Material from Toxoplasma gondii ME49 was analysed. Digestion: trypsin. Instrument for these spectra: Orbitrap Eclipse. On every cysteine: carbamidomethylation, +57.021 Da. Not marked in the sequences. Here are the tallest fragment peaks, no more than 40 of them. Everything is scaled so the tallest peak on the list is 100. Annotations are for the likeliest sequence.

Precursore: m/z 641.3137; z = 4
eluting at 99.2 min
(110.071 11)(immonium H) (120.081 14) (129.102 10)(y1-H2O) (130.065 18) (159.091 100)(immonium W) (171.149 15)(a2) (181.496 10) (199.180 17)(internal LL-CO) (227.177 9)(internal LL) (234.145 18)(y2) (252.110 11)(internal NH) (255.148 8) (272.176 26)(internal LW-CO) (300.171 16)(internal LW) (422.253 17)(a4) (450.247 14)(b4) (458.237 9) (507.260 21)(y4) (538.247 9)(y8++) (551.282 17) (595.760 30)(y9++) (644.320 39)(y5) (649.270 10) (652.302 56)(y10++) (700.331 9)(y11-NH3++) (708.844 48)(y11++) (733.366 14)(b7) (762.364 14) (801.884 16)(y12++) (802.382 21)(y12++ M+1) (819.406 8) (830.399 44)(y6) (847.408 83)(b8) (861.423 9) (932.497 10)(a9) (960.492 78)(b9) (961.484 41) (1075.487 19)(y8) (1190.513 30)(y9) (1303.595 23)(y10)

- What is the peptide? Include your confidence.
  VVNHPDANLWLLDNMWHCLSK - 0.99

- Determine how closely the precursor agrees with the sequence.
  By calculation the m/z is 641.3150, which means an error of -2.0 ppm.

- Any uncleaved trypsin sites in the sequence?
  No.

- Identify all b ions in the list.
  b4, b7, b8 and b9.